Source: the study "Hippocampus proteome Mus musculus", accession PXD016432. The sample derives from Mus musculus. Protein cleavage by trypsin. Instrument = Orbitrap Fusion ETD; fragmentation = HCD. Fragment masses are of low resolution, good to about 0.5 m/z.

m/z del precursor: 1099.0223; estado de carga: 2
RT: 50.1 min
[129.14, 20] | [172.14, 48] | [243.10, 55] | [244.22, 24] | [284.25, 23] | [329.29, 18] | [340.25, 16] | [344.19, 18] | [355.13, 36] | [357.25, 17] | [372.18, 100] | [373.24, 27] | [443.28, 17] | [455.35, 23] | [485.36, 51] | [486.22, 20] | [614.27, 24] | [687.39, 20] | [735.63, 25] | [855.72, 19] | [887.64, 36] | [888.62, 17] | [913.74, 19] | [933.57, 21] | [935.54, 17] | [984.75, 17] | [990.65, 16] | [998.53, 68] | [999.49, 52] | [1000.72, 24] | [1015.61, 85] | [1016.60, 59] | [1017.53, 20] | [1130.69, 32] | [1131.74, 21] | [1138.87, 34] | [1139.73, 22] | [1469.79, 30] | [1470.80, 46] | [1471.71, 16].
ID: (carb)-QAEIENPLEDPVTGDYVHK, probability 0.90
Elemental formula: C95H145N25O35
Error: -1.6 ppm
Share of listed intensity explained: 65%
Bonds covered: 9 of 18
Protein match: V-type proton ATPase 116 kDa subunit a 1 (Atp6v0a1, Q9Z1G4)
Residues: 206-224
Neutral mass: 2196.030 Da
Stretches of unproven order: P7-E9, P11-V17, H18-K19
Interpreted peaks:
m/z 129.14: y_1-H2O
m/z 172.14: b_1
m/z 243.10: b_2
m/z 284.25: y_2
m/z 344.19: a_3
m/z 355.13: b_3-NH3
m/z 372.18: b_3
m/z 373.24: b_3 isotope
m/z 485.36: b_4
m/z 486.22: b_4 isotope
m/z 614.27: b_5
m/z 735.63: y_13++
m/z 913.74: y_16++
m/z 998.53: y_9-NH3
m/z 999.49: y_9-NH3 isotope
m/z 1015.61: y_9
m/z 1016.60: y_9 isotope
m/z 1130.69: y_10
m/z 1131.74: y_10 isotope
m/z 1469.79: y_13